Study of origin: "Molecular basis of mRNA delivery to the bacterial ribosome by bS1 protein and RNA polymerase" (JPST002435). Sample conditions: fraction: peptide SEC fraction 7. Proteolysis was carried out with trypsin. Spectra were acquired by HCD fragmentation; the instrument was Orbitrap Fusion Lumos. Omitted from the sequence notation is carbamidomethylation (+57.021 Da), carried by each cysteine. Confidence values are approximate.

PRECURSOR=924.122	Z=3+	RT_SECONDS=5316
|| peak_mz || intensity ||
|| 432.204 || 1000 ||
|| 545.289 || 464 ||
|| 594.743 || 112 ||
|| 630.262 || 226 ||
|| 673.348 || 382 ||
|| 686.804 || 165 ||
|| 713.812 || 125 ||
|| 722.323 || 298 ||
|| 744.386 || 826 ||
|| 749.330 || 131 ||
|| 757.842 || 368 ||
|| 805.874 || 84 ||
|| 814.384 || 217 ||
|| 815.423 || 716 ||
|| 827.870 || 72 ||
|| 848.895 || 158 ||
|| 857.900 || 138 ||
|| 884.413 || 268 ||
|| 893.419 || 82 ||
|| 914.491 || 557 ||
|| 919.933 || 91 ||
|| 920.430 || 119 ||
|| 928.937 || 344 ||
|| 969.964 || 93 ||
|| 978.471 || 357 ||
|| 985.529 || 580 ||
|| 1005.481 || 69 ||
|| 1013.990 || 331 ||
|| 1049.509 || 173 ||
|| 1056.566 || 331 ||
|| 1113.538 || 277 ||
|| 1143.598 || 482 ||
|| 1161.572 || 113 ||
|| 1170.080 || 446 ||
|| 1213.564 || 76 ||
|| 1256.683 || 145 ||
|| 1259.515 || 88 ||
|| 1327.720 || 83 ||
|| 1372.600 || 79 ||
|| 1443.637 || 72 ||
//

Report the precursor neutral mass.
Neutral mass = 3 × (m/z − 1.00728) = 2769.344 Da.

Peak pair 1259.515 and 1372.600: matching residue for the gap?
The peaks are 113.085 apart, matching leucine or isoleucine (L/I) with residue mass 113.084.

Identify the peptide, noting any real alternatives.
{"QFHEANNMTDALAALSAAVAAQLPCR": "99%"}

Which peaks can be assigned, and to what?
432.20: y3, 545.29: y4, 594.74: b10^2, 630.26: b11^2, 673.35: y5, 686.80: b12^2, 713.81: b13-17^2, 722.32: b13^2, 744.39: y6, 749.33: b14-17^2, 757.84: b14^2, 805.87: b15-17^2, 814.38: b15^2, 815.42: y7, 848.90: b16-18^2, 857.90: b16^2, 884.41: b17-18^2, 893.42: b17^2, 914.49: y8, 919.93: b18-18^2, 920.43: b18-17^2, 928.94: b18^2, 969.96: b19-17^2, 978.47: b19^2, 985.53: y9, 1005.48: b20-17^2, 1013.99: b20^2, 1049.51: b21^2, 1056.57: y10, 1113.54: b22^2, 1143.60: y11, 1161.57: b23-17^2, 1170.08: b23^2, 1256.68: y12, 1259.52: b11, 1327.72: y13, 1372.60: b12, 1443.64: b13